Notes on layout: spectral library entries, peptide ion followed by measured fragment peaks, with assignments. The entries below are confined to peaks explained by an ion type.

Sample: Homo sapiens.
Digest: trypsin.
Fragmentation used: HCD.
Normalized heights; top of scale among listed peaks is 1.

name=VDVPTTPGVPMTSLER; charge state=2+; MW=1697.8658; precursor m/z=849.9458
155.08 0.011 [int. PG]
171.11 0.027 [int. PT-CO]
175.12 0.014 [y1]
181.10 0.091 [int. PT-H2O]
199.11 0.054 [int. PT]
215.10 0.065 [b2]
238.12 0.033 [int. TPG-H2O]
254.15 0.040 [int. PGV]
256.13 0.024 [int. TPG]
282.15 0.197 [int. PTT-H2O]
286.18 0.011 [a3]
300.16 0.081 [int. PTT]
314.17 0.032 [b3]
355.20 0.036 [int. TPGV]
399.23 0.011 [int. VPTT]
504.28 0.011 [y4]
543.79 0.112 [y10 2+]
553.30 0.053 [int. PTTPGV]
585.31 0.112 [y11-H2O 2+]
594.32 0.063 [y11 2+]
605.34 0.014 [y5]
613.33 0.039 [b6]
693.36 0.212 [y13 2+]
742.90 0.050 [y14 2+]
833.42 0.541 [y7]
932.48 0.022 [y8]
989.51 0.066 [y9]
1086.57 1.000 [y10]
1187.61 0.099 [y11]
1288.68 0.067 [y12]
1385.72 0.142 [y13]
//
Estimated confidence: 0.99

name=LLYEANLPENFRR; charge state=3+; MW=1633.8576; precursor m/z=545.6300
112.09 0.032 [imm. R-NH3]
120.08 0.084 [imm. F]
136.08 0.492 [imm. Y]
175.12 0.257 [y1]
186.09 0.145 [int. AN]
199.18 1.000 [a2]
227.18 0.266 [b2]
249.16 0.087 [int. LY-CO]
265.12 0.259 [int. YE-CO]
277.15 0.031 [int. LY]
293.11 0.268 [int. YE]
296.67 0.071 [y4 2+]
297.12 0.113 [int. EAN-H2O]
299.17 0.037 [int. ANL]
315.13 0.089 [int. EAN]
364.15 0.074 [int. YEA]
401.20 0.073 [y6-NH3 2+]
409.72 0.208 [y6 2+]
428.21 0.030 [int. EANL]
466.26 0.089 [y7 2+]
478.19 0.061 [int. YEAN]
514.77 0.037 [y8-NH3 2+]
523.28 0.130 [y8 2+]
550.29 0.037 [y9-NH3 2+]
558.80 0.723 [y9 2+]
575.31 0.070 [y4-NH3]
614.32 0.109 [y10-H2O 2+]
623.32 0.319 [y10 2+]
644.32 0.130 [int. PENFR]
687.34 0.044 [b6-NH3]
696.34 0.069 [y11-NH3 2+]
704.36 0.042 [b6]
704.85 0.947 [y11 2+]
761.40 0.112 [y12 2+]
761.90 0.127 [y12 2+ 13C]
801.40 0.360 [y6-NH3]
818.43 0.141 [y6]
1028.53 0.035 [y8-NH3]
1099.57 0.035 [y9-NH3]
//
Estimated confidence: 0.99

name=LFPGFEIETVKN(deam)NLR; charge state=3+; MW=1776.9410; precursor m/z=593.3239
102.06 0.164 [imm. E]
120.08 1.000 [imm. F]
175.12 0.355 [y1]
233.16 0.391 [a2]
261.16 0.082 [b2]
402.25 0.167 [y3]
431.19 0.130 [int. PGFE]
506.60 0.297 [y13 3+]
517.27 0.229 [y4]
645.36 0.083 [y5]
682.36 0.100 [y11 2+]
688.86 0.083 [b12 2+]
710.88 0.161 [y12 2+]
759.40 0.225 [y13 2+]
845.48 0.079 [y7]
//
Estimated confidence: 0.98

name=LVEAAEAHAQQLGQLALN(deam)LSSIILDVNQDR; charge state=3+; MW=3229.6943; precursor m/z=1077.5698
229.12 0.054 [int. VE]
242.15 0.048 [int. QL]
290.15 0.065 [y2]
299.17 0.102 [int. QLG]
300.15 0.068 [int. VEA]
342.20 0.077 [b3]
370.21 0.027 [int. QQL]
413.24 0.160 [b4]
418.20 0.068 [y3]
532.25 0.303 [y4]
574.79 0.100 [b11 2+]
631.32 0.429 [y5]
659.84 0.067 [b13 2+]
723.87 0.419 [b14 2+]
746.34 0.711 [y6]
771.91 0.051 [b15-NH3 2+]
780.41 0.480 [b15 2+]
807.41 0.049 [b16-NH3 2+]
815.93 0.259 [b16 2+]
821.42 0.049 [b8]
859.43 0.688 [y7]
872.47 0.069 [b17 2+]
892.45 0.052 [b9]
920.99 0.029 [b18-H2O 2+]
929.99 0.148 [b18 2+]
972.51 1.000 [y8]
986.53 0.052 [b19 2+]
1020.51 0.190 [b10]
1085.60 0.366 [y9]
1148.57 0.301 [b11]
1172.63 0.479 [y10]
1241.65 0.052 [y11-H2O]
1259.66 0.604 [y11]
1261.66 0.421 [b12]
1372.74 0.169 [y12]
1446.74 0.323 [b14]
1487.77 0.301 [y13]
1559.83 0.133 [b15]
1600.85 0.187 [y14]
1630.86 0.160 [b16]
1671.88 0.118 [y15]
1743.93 0.070 [b17]
//
Estimated confidence: 0.99